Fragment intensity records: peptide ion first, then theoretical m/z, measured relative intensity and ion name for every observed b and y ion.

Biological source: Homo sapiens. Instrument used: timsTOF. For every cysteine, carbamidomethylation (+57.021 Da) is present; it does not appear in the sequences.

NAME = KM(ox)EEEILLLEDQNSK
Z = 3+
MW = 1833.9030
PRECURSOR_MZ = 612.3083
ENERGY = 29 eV
445.220: 76 b7^2
476.246: 34 y4
501.762: 41 b8^2
530.288: 100 y9^2
534.223: 42 b4
591.273: 24 y5
663.265: 63 b5
720.316: 85 y6
776.349: 35 b6
801.390: 41 b13^2
833.400: 31 y7
889.434: 62 b7
946.484: 14 y8
1002.518: 26 b8
$$$$

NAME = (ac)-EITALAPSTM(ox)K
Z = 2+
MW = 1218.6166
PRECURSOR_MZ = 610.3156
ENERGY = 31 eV
285.145: 14 b2
386.192: 42 b3
395.196: 29 y3
457.229: 17 b4
482.228: 38 y4
570.313: 35 b5
579.281: 100 y5
641.350: 34 b6
650.318: 37 y6
763.402: 31 y7
834.439: 36 y8
935.487: 49 y9
$$$$

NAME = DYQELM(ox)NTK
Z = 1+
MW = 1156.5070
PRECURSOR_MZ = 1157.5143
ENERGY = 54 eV
407.156: 59 b3
509.239: 63 y4
536.199: 50 b4
622.323: 77 y5
649.283: 63 b5
879.424: 62 y7
1011.409: 56 b8
1042.487: 100 y8
$$$$

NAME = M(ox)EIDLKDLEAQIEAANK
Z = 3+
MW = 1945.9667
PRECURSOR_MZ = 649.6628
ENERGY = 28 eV
332.193: 55 y3
403.230: 24 y4
422.730: 74 y8^2
532.273: 66 y5
552.268: 81 b9^2
587.787: 100 b10^2
618.280: 59 b5
645.357: 30 y6
665.354: 16 y12^2
721.896: 46 y13^2
773.415: 35 y7
779.410: 48 y14^2
835.952: 39 y15^2
844.452: 32 y8
861.402: 8 b7
974.486: 17 b8
1086.579: 33 y10
1103.529: 37 b9
1174.566: 22 b10
1201.606: 16 y11
1302.625: 33 b11
$$$$

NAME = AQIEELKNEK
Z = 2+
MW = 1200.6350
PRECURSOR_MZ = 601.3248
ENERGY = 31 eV
518.293: 100 y4
631.377: 90 y5
760.420: 88 y6
889.463: 75 y7
1002.547: 93 y8
$$$$

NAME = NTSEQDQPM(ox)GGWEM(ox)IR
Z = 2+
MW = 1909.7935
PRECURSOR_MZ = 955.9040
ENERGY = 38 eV
435.238: 67 y3
560.231: 83 b5
564.281: 50 y4
675.258: 64 b6
750.360: 46 y5
803.317: 100 b7
807.382: 20 y6
864.403: 71 y7
1047.405: 21 b9
1108.491: 39 y9
1236.550: 45 y10
1695.710: 40 y14
$$$$

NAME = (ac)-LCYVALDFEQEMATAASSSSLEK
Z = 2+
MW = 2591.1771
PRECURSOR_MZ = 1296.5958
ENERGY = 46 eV
476.271: 100 y4
479.196: 83 b3
563.304: 86 y5
578.264: 94 b4
649.301: 57 b5
650.336: 80 y6
737.368: 76 y7
762.385: 53 b6
808.405: 60 y8
877.412: 58 b7
879.442: 65 y9
980.490: 96 y10
1024.481: 53 b8
1051.527: 53 y11
1153.523: 96 b9
1182.567: 83 y12
1311.610: 62 y13
1410.625: 45 b11
1439.668: 26 y14
1541.665: 24 b12
1568.711: 86 y15
1612.702: 24 b13
$$$$

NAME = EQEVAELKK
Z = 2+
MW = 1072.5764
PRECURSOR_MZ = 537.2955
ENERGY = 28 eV
388.292: 48 y3
486.219: 55 b4
517.334: 42 y4
588.372: 100 y5
687.440: 60 y6
799.383: 75 b7
816.483: 46 y7
927.478: 75 b8
944.541: 63 y8
$$$$

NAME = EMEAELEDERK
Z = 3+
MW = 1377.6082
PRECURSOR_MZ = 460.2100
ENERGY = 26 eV
303.214: 39 y2
390.133: 31 b3
395.209: 40 y6^2
432.257: 42 y3
459.730: 100 y7^2
495.249: 43 y8^2
547.283: 47 y4
559.770: 68 y9^2
676.326: 96 y5
703.297: 9 b6
789.410: 35 y6
918.453: 38 y7
989.490: 38 y8
$$$$

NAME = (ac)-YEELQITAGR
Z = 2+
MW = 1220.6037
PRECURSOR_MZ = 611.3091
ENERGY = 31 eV
232.140: 93 y2
303.178: 73 y3
335.124: 67 b2
404.225: 60 y4
464.166: 72 b3
517.309: 22 y5
577.250: 16 b4
645.368: 70 y6
705.309: 61 b5
758.452: 100 y7
887.495: 61 y8
919.441: 40 b7
1016.537: 39 y9
$$$$

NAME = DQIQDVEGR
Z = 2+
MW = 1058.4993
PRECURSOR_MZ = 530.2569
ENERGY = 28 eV
357.177: 41 b3
361.183: 47 y3
460.251: 63 y4
575.278: 78 y5
703.337: 100 y6
816.421: 69 y7
944.480: 45 y8
$$$$